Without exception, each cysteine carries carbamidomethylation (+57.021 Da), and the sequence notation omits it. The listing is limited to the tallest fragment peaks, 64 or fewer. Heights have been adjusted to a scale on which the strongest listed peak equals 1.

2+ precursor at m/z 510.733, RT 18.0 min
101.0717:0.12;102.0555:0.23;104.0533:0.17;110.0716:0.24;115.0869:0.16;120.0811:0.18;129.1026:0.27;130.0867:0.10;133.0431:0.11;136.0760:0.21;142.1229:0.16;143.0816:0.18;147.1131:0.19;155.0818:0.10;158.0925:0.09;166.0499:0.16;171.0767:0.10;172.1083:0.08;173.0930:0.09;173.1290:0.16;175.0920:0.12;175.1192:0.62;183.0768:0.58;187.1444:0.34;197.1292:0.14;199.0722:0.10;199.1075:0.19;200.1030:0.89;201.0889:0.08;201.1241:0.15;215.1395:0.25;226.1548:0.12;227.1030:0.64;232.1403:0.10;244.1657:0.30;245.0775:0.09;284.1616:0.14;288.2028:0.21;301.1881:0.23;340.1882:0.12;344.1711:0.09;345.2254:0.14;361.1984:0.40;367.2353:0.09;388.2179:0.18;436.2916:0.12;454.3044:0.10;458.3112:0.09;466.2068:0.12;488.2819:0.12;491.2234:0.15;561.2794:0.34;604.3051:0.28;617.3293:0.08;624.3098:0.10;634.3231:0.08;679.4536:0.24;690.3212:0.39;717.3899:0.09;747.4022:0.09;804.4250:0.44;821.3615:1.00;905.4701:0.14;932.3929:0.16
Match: AQMEAEWR, 99%
Matched intensity: 39%
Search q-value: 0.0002
Protein match: UPF0488 protein C8orf33 (C8orf33, Q9H7E9)
Protein's organism: Homo sapiens
Measured neutral mass: 1019.451 Da
Residues whose order the peaks leave open: A1-Q2, A5-E6
Assignments: 175.1192: y_1; 361.1984: y_2; 561.2794: y_4; 690.3212: y_5; 821.3615: y_6; 200.1030: b_2; 158.0925: y_1-NH3; 344.1711: y_2-NH3; 932.3929: y_7-NH3; 466.2068: y_7-H2O^2; 183.0768: b_2-NH3; 172.1083: a_2; 101.0717: immonium Q; 102.0555: immonium E; 104.0533: immonium M

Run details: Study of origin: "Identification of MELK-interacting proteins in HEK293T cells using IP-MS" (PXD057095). organism=Homo sapiens. The sample: strain: HEK293T; material: cell lysate; extract: anti-FLAG immunoprecipitate, 3×FLAG peptide eluate; time: 48 h after transfection. For digestion, trypsin was used. Fragmentation was carried out by HCD, with Q Exactive HF as the instrument.